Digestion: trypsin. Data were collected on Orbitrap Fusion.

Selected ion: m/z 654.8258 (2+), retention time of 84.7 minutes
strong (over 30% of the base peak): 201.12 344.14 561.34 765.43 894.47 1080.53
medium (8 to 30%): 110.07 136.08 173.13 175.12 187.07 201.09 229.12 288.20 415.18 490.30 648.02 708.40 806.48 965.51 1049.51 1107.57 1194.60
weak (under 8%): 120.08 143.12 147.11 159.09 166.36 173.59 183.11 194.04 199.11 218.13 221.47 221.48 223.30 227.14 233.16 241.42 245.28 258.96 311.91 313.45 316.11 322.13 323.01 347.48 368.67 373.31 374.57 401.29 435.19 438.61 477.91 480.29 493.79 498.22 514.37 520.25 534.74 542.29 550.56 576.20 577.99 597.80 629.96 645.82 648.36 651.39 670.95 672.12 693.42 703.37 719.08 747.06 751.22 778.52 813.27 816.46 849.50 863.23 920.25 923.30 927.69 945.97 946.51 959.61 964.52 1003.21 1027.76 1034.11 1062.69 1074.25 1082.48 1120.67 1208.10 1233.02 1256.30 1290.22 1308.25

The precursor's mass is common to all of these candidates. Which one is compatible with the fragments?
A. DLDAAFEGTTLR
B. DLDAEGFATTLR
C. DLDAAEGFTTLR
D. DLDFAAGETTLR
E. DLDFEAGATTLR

Selected: B, DLDAEGFATTLR.

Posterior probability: 0.99
Peak assignments:
- Imm-F, 120.08
- y1, 175.12
- int. DA, 187.07
- int. AE, 201.09
- a2, 201.12
- b2, 229.12
- y2, 288.20
- int. DAE, 316.11
- b3, 344.14
- b4, 415.18
- y4, 490.30
- y5, 561.34
- precursor-H2O²⁺, 645.82
- y6, 708.40
- y7, 765.43
- y8, 894.47
- y9, 965.51
- y10, 1080.53